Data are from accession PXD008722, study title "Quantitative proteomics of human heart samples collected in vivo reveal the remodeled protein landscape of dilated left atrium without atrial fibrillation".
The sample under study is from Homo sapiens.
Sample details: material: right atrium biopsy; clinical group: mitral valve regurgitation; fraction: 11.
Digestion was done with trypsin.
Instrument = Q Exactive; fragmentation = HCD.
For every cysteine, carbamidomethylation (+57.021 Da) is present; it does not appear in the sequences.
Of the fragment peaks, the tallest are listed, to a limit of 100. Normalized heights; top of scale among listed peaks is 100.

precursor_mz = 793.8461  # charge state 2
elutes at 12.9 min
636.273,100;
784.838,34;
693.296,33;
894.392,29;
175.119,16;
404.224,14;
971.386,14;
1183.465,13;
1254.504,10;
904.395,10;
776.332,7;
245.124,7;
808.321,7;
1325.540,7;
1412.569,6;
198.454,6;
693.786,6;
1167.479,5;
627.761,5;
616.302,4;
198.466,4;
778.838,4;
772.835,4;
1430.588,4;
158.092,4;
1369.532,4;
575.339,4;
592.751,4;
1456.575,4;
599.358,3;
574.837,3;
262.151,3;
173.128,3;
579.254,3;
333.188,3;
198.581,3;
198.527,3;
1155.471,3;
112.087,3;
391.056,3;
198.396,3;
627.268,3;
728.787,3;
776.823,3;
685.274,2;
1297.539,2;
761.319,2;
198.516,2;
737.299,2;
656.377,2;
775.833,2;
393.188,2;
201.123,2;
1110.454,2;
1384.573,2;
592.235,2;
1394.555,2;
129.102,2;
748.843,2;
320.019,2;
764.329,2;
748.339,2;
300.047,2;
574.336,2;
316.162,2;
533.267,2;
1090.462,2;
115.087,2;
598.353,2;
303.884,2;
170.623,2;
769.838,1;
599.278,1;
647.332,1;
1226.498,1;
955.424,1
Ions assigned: y1 = 175.119, y2 = 262.151, y3 = 333.188, y4 = 404.224, y5 = 533.267, y6 = 693.296, y7 = 808.321, y8 = 971.386, y11 2+ = 636.273, y12 2+ = 693.786, y13 2+ = 737.299, b2 = 201.123, b6 = 616.302, b8 = 894.392, b10 = 1183.465, b10 2+ = 592.235, b11 = 1254.504, b11 2+ = 627.761, b12 = 1325.540, b13 = 1412.569, y1-NH3 = 158.092, y2-NH3 = 245.124, y3-NH3 = 316.162, y9-NH3 = 1110.454, y10-NH3 = 1167.479, y11-H2O 2+ = 627.268, y12-NH3 = 1369.532, y12-NH3 2+ = 685.274, y13-NH3 = 1456.575, y13-NH3 2+ = 728.787, b6-NH3 = 599.278, b13-H2O = 1394.555, a2 = 173.128, a10 = 1155.471, a12 = 1297.539, a13 = 1384.573, prec-H2O 2+ = 784.838, imm R-NH3 = 112.087
Sequence: LSDSGRYDCEAASR
Estimated probability: 0.99
Mods: only the fixed ones; Molecular formula: C62H99N21O26S; Theoretical neutral mass: 1585.6791 Da; Matched intensity: 77%; From protein: Neural cell adhesion molecule 2 (NCAM2, O15394); Location: 372-385; Precursor neutral mass: 1585.678 Da; Order taken from the database: S4-R6